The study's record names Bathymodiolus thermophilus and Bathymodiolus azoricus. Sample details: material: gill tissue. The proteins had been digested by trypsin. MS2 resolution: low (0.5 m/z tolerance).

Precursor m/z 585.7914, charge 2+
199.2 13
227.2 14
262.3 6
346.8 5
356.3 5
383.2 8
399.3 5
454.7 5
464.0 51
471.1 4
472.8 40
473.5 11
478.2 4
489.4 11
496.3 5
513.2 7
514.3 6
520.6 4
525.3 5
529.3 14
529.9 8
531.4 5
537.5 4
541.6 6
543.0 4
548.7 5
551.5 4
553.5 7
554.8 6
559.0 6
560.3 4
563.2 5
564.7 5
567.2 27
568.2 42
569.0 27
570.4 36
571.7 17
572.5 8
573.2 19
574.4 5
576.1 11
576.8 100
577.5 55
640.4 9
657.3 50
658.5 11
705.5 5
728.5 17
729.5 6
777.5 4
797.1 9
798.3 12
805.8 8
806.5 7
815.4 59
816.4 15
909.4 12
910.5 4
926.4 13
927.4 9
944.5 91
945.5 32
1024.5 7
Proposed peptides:
#1 IIESASGNHDK [99%]
Mods: none
Elemental formula: C48H79N15O19
Calculated monoisotopic mass: 1169.5677 Da
Precursor error: +0.5 ppm
Intensity explained: 56%
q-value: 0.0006
Residues whose order the peaks leave open: G7-N8
Fragment matches: 199.2 -> a2, 227.2 -> b2, 262.3 -> y2, 356.3 -> b3, 399.3 -> y3, 472.8 -> y9^2, 514.3 -> b5, 529.3 -> y10^2, 570.4 -> y5, 576.8 -> p-H2O^2, 640.4 -> b7-H2O, 657.3 -> y6, 728.5 -> y7, 729.5 -> y7 M+1, 798.3 -> y8-NH3, 815.4 -> y8, 816.4 -> y8 M+1, 909.4 -> b9, 910.5 -> b9 M+1, 926.4 -> y9-H2O, 927.4 -> y9-H2O M+1, 944.5 -> y9, 945.5 -> y9 M+1, 1024.5 -> b10